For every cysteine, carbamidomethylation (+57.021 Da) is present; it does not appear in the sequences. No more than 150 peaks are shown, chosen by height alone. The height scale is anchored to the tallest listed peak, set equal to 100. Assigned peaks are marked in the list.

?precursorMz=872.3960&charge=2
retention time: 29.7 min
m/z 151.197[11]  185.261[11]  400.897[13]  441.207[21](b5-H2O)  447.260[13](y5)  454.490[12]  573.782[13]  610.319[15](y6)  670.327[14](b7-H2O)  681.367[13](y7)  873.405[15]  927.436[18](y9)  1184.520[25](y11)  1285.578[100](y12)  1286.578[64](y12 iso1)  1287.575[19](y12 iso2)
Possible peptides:
- GNTSVTQEMDAYASAAK (confidence 0.90)
Modifications: none
Elemental formula: C71H114N20O29S
Theoretical neutral mass: 1742.7781 Da
Backbone bonds with an ion: 6 of 16
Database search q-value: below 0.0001
Source protein: Periplasmic oligopeptide-binding protein (oppA, A0A0D8FXN5)
Location: 472-488
Taxon: Ferrimicrobium acidiphilum
Neutral mass: 1742.777 Da
Residues the ladder does not order: G1-V5, Q7-E8, M9-D10, A13-K17

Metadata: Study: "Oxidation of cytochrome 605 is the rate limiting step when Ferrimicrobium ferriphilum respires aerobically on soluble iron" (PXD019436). Sample origin: Ferrimicrobium acidiphilum DSM 19497. Recorded for this sample: strain: DSM 19497; material: cells. The proteins underwent trypsin digestion. Spectra were recorded on Orbitrap Fusion using HCD fragmentation.